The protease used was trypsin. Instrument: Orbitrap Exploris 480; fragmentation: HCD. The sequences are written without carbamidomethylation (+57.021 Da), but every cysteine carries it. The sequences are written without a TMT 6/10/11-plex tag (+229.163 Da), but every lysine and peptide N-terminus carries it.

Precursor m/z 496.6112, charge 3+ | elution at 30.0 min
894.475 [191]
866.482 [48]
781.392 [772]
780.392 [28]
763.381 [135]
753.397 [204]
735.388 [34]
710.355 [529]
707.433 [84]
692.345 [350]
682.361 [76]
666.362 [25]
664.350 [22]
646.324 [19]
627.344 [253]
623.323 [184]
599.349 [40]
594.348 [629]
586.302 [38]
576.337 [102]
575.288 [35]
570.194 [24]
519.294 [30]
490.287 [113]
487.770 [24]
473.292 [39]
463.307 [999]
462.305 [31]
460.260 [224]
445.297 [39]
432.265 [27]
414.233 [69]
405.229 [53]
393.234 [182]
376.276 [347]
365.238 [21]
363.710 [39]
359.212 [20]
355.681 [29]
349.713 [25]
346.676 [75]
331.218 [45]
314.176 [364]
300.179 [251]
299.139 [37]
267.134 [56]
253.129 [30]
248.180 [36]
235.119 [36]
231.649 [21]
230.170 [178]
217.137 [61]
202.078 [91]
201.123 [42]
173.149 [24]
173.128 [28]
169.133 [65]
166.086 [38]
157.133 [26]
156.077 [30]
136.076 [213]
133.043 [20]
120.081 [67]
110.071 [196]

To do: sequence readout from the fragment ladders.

Precursor: m/z 496.6112; charge: 3+; neutral mass: 1486.812 Da.

Reading from the C-terminal end, the y series starts at water plus a proton (19.018):
y1 376.276: +357.258 = K(+229.16)
y2 463.307: +87.031 = S
y3 594.348: +131.041 = M
y4 707.433: +113.085 = L/I
What remains between the final y ion and the whole peptide (MH+)? 780.39 = an unassigned stretch

Here is the b series, read from the N-terminus and starting from a proton (1.007):
b1 331.218: +330.211 = T with the terminal +229.16
b2 460.260: +129.042 = E
b3 623.323: +163.063 = Y
b4 710.355: +87.032 = S
b5 781.392: +71.037 = A
b6 894.475: +113.083 = L/I
The whole peptide (MH+ - H2O) lies 575.33 above the last b ion, matching an unassigned stretch

Matched peptide: TEYSALMSK. Calculated mass: 1486.811 Da. The ladders do not distinguish L from I.

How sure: confident
Peak annotations: y2 (463.307); b5 (781.392); y3 (594.348); b4 (710.355); b4-18 (692.345); y1 (376.276); b2 (460.260); immonium Y (136.076); a5 (753.397); b6 (894.475); b3 (623.323); intact tag (230.170); b5-18 (763.381); y3-18 (576.337); y4 (707.433); a4 (682.361); a6 (866.482); b1 (331.218); y2-18 (445.297); a2 (432.265)